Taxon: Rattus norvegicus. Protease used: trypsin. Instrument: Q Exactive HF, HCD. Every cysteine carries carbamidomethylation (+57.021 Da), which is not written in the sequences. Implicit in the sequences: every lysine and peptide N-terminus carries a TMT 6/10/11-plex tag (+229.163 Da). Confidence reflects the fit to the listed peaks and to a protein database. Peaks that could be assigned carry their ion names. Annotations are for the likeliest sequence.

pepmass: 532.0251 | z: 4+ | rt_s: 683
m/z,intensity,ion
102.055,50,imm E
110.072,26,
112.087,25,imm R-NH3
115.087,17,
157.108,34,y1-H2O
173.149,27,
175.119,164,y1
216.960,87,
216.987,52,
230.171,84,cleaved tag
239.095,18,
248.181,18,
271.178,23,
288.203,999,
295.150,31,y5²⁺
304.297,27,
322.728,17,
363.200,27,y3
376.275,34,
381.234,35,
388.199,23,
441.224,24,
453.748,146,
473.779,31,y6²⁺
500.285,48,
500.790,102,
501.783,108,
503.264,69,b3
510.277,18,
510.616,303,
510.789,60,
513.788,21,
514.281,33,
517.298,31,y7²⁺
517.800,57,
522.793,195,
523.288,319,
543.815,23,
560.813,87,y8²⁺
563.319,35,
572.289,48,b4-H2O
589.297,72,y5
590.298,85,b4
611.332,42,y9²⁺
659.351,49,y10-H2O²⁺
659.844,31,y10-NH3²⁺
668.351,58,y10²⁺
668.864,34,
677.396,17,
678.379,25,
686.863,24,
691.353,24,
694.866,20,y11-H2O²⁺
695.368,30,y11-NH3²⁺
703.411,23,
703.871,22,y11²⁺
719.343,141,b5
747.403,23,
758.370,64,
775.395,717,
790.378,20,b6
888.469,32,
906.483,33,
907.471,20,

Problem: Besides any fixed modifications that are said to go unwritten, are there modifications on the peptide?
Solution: None to report.

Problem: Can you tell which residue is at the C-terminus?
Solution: That is arginine (R).

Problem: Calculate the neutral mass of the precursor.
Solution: 2124.071 Da, where the mass equals 4 times (m/z − 1.00728).

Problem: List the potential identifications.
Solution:
  SADSEANTSSKPESTR, probability 99%

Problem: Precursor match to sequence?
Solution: We calculate m/z 532.0248, so the error is +0.6 ppm.

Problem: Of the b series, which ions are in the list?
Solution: b3, b4, b5 and b6.

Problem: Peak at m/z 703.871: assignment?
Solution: Ion y11²⁺ is the peak at m/z 703.871: the last 11 residues (ANTSSKPESTR), charge 2+.

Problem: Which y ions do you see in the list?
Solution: y1, y3, y5, y6, y7, y8, y9, y10 and y11.